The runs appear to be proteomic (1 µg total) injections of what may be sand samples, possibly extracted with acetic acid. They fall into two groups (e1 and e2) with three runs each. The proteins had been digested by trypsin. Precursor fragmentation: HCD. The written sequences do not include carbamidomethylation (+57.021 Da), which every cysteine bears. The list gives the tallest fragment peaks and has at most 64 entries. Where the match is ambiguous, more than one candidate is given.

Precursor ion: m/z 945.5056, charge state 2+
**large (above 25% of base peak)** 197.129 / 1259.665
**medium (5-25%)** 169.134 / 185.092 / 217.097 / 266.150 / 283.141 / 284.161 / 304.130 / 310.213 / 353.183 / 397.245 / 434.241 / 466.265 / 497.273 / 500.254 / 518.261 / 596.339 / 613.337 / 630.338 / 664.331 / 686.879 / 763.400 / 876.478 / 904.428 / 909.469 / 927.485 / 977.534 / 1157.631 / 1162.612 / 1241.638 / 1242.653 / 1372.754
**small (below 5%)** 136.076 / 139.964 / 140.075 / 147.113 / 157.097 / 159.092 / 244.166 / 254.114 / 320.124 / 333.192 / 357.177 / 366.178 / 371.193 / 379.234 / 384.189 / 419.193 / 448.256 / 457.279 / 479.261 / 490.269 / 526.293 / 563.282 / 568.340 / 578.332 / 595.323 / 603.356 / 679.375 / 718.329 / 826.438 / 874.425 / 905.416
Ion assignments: 1259.665 is y(11), 197.129 is internal PV, 169.134 is internal PV-CO, 310.213 is internal PVL, 664.331 is y(5), 284.161 is internal SPV, 283.141 is internal PGQ, 1372.754 is y(12), 266.150 is internal SPV-H2O, 518.261 is b(5), 596.339 is internal PGQTLV, 497.273 is internal PGQTL, 630.338 is y(11)++, 763.400 is y(6), 1162.612 is y(10), 686.879 is y(12)++, 217.097 is b(2)-H2O, 500.254 is b(5)-H2O, 876.478 is y(7), 434.241 is y(3), 397.245 is internal SPVL, 977.534 is y(8), 304.130 is b(3)-H2O, 613.337 is b(6)-H2O, 185.092 is internal SP, 490.269 is a(5), 371.193 is internal SSPV, 563.282 is y(4), 384.189 is internal PGQT, 333.192 is y(2), 159.092 is imm W, 419.193 is b(4), 157.097 is internal SP-CO, 147.113 is y(1)
Candidate: FSSPVLPGQTLVTETWK (high, 99%)
PTMs: none
Elemental formula: C88H136N20O26
Precursor error: +1.7 ppm
Explained intensity: 73%
Cleavages seen: 12 of 16
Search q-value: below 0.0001
Neutral mass: 1888.997 Da
Order not fixed by the main ion series: F1-P4, G8-Q9